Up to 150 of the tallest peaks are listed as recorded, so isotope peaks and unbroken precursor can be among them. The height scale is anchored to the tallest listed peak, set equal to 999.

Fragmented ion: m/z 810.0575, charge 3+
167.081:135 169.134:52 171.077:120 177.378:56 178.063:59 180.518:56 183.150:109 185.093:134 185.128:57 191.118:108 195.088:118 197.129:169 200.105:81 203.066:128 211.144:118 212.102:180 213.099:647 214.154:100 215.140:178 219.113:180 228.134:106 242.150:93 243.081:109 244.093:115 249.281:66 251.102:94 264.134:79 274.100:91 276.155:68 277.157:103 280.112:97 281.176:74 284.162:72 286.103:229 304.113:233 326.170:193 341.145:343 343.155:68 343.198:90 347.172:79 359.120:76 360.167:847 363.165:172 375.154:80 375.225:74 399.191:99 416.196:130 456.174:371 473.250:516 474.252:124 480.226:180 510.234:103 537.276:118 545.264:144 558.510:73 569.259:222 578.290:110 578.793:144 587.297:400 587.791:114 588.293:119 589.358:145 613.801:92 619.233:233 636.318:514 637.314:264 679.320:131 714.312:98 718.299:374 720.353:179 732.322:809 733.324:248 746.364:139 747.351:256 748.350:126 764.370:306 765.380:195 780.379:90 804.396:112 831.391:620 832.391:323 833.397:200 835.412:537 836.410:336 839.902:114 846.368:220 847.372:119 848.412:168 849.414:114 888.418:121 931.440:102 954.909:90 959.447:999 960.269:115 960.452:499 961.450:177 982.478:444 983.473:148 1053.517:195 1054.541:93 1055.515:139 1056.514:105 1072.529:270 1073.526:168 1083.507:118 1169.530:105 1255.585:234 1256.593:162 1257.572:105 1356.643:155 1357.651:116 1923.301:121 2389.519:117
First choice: LPNEDYVQLTSDAFAQYLFGH
Confidence: 99%
Modifications: none
Formula: C112H158N26O35
Calculated mass: 2427.1383 Da
Mass error: +5.1 ppm
Bond coverage: 15 of 20
Neutral mass: 2427.151 Da
Residues the ladder does not order: L1-P2, N3-D5, S11-D12, G20-H21
Peak annotations: 183.150 -> a2+, 191.118 -> AF-CO internal, 195.088 -> y2-H2O+, 197.129 -> LT-H2O internal, 200.105 -> AQ internal, 203.066 -> SD internal, 211.144 -> b2+, 212.102 -> PN internal, 213.099 -> y2+, 214.154 -> QL-CO internal, 215.140 -> LT internal, 219.113 -> AF internal, 228.134 -> VQ internal, 242.150 -> QL internal, 244.093 -> NE internal, 277.157 -> YL internal, 286.103 -> TSD-H2O internal, 304.113 -> TSD internal, 341.145 -> PNE internal, 343.198 -> QLT internal, 347.172 -> FAQ internal, 359.120 -> NED internal, 360.167 -> y3+, 363.165 -> AQY internal, 375.154 -> TSDA internal, 456.174 -> PNED internal, 473.250 -> y4+, 474.252 -> y4+ isotope, 510.234 -> FAQY internal, 569.259 -> b5+, 619.233 -> PNEDY internal, 636.318 -> y5+, 714.312 -> b6-H2O+, 732.322 -> b6+, 733.324 -> b6+ isotope, 747.351 -> y6-NH3+, 748.350 -> y6-NH3+ isotope, 764.370 -> y6+, 765.380 -> y6+ isotope, 831.391 -> b7+, 832.391 -> b7+ isotope, 833.397 -> b7+ 2nd isotope, 835.412 -> y7+, 836.410 -> y7+ isotope, 959.447 -> b8+, 960.452 -> b8+ isotope, 961.450 -> b8+ 2nd isotope, 982.478 -> y8+, 983.473 -> y8+ isotope, 1053.517 -> y9+, 1055.515 -> b9-NH3+, 1056.514 -> b9-NH3+ isotope, 1072.529 -> b9+, 1073.526 -> b9+ isotope, 1255.585 -> y11+, 1256.593 -> y11+ isotope

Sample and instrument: The enzyme used for digestion was trypsin. Spectra were acquired by HCD fragmentation.